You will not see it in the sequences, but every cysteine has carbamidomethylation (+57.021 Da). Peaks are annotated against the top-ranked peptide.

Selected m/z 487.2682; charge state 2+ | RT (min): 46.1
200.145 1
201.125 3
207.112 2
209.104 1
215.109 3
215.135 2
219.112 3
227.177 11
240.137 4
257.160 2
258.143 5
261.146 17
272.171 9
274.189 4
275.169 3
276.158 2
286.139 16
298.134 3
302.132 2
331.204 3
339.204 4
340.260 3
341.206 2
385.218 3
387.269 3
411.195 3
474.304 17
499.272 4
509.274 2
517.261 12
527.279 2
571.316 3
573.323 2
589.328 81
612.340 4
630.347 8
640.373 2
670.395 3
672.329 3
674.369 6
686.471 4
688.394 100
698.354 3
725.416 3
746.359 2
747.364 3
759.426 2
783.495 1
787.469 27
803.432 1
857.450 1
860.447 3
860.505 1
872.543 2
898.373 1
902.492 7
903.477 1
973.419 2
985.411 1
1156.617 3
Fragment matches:
y2 274.189
y3 387.269
y4 474.304
y5 589.328
y6 688.394
y7 787.469
y8 902.492
b3 286.139
y2-NH3 257.160
y5-H2O 571.316
y6-H2O 670.395
a3 258.143
internal VDS 302.132
Candidate peptides: {"ADVVDSLVR": 0.99}
Mods: none
Molecular formula: C41H72N12O15
Precursor mass error: -2.2 ppm
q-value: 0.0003
Precursor neutral mass: 972.522 Da

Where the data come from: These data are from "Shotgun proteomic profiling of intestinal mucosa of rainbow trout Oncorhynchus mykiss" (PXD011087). The analysed material came from Oncorhynchus mykiss. The sample: material: posterior intestinal mucosa; treatment: Yersinia ruckeri biotype 2 (A7959-11) bath exposure; time: 3 days post exposure; extract: FASP tryptic digest. The proteins underwent trypsin digestion. Acquired on TripleTOF 5600.